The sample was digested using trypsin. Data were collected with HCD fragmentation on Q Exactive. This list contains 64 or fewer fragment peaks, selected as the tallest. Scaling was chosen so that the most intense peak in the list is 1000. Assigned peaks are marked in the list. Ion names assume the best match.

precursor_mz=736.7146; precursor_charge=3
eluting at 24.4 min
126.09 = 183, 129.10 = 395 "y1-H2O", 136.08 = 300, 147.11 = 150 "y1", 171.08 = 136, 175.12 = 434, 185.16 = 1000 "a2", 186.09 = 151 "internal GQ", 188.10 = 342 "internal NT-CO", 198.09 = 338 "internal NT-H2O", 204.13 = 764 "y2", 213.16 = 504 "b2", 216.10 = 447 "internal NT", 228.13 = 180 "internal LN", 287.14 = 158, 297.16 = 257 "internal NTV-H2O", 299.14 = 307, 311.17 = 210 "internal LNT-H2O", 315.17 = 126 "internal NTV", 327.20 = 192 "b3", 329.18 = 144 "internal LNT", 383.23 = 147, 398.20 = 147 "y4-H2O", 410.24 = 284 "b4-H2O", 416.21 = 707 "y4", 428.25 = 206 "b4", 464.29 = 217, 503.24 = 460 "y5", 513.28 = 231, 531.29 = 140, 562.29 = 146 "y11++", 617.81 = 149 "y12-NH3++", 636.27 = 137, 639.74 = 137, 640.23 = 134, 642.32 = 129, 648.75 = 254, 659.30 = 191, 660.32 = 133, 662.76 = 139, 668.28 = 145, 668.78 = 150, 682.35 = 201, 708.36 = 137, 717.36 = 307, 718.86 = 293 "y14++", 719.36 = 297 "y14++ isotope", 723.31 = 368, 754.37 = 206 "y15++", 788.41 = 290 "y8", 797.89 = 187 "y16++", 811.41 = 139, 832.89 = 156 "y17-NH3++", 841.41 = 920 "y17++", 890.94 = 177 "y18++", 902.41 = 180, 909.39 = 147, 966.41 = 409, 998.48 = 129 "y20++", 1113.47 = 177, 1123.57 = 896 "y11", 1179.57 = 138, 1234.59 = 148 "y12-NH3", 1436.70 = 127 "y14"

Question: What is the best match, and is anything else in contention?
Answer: VLNTVSSAGQQPTHATLSPDGK, probability 99%

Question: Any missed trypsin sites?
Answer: No missed cleavages.

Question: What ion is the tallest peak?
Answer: The peak at m/z 185.16 comes from a2, that is, the first 2 residues (VL), charge 1+, minus CO.

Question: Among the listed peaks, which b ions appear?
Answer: b2, b3 and b4.